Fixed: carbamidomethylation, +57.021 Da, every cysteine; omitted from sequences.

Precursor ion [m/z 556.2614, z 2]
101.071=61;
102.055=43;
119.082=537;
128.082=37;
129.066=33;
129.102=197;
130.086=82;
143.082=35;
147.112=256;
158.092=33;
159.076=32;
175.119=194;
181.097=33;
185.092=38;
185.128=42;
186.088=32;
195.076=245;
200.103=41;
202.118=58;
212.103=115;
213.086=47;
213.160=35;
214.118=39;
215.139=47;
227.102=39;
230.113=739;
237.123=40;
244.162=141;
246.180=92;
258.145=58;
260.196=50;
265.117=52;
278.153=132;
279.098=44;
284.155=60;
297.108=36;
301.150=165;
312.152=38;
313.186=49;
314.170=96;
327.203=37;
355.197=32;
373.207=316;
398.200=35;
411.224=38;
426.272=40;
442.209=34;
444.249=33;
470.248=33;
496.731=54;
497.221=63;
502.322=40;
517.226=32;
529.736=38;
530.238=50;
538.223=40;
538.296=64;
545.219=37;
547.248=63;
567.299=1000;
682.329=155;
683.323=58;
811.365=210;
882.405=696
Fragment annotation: 101.071 imm Q, 102.055 imm E, 158.092 y1-NH3, 159.076 internal SA, 175.119 y1, 185.092 internal PS, 200.103 internal QA, 202.118 a2, 212.103 b2-H2O, 213.086 b2-NH3, 230.113 b2, 284.155 y5++, 301.150 b3, 470.248 y4, 496.731 y9-H2O++, 497.221 y9-NH3++, 517.226 a5, 545.219 b5, 547.248 precursor-H2O++, 567.299 y5, 682.329 y6, 811.365 y7, 882.405 y8
Candidate: TQAEDPSAHR (99%)
Mods: none
Elemental formula: C44H70N16O18
Monoisotopic mass: 1110.5054 Da
Precursor mass error: +2.6 ppm
Matched intensity: 54%
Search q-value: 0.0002
Source protein: Pseudouridine synthase I TruA alpha/beta domain-containing protein (AXG93_221s1040, A0A176VP40)
Protein positions: 407-416
Organism: Marchantia polymorpha
Order taken from the database: T1-Q2, S7-H9

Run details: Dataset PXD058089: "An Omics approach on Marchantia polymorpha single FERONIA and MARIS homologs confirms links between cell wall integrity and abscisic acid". The sample analysed here came from Marchantia polymorpha. The sample: run type: fraction series; material: thallus with rhizoids; pooled conditions: Tak-1, Tak-2, Mpfer-1, Mpmri-1; extract: strong cation exchange fractionation; fraction: SCX fraction 5. Digestion enzyme: trypsin. Acquisition details: instrument Q Exactive Plus, fragmentation HCD.